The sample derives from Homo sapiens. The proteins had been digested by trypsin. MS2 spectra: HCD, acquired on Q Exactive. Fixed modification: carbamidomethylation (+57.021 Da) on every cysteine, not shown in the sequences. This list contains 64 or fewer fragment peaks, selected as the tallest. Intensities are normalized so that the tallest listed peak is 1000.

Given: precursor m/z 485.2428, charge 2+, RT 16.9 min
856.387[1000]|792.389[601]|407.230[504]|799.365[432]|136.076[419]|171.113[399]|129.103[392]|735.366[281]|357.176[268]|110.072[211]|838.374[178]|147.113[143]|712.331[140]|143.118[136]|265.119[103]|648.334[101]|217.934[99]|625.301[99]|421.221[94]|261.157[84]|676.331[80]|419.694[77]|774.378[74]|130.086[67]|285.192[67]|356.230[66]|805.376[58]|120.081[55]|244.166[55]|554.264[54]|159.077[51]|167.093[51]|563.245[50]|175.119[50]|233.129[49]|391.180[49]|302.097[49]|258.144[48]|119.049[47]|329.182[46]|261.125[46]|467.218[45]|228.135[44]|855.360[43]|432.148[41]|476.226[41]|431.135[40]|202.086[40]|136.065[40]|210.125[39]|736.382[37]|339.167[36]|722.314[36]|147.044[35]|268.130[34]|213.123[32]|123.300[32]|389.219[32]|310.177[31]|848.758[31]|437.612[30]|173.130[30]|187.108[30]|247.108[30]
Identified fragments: 129.10 (y1-H2O); 130.09 (y1-NH3); 136.08 (Y immonium); 143.12 (a2); 147.11 (y1); 159.08 (int(SA)); 171.11 (b2); 233.13 (int(PY-CO)); 258.14 (b3); 261.13 (int(PY)); 310.18 (y2); 389.22 (y3-H2O); 391.18 (y7-H2O(2+)); 407.23 (y3); 419.69 (y8-H2O(2+)); 554.26 (y4); 563.25 (b6); 625.30 (y5); 648.33 (y6-CH4SO); 712.33 (y6); 735.37 (y7-CH4SO); 792.39 (y8-CH4SO); 799.37 (y7); 838.37 (y8-H2O); 856.39 (y8)
Peptide candidates:
  IGSSAM[Oxidation]PYK | confident, 99%
Modifications: oxidation on M6 | Matched intensity: 70% | Backbone bonds with an ion: 8 of 8 | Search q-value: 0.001 | Measured neutral mass: 968.471 Da | Termini: one end was not made by the enzyme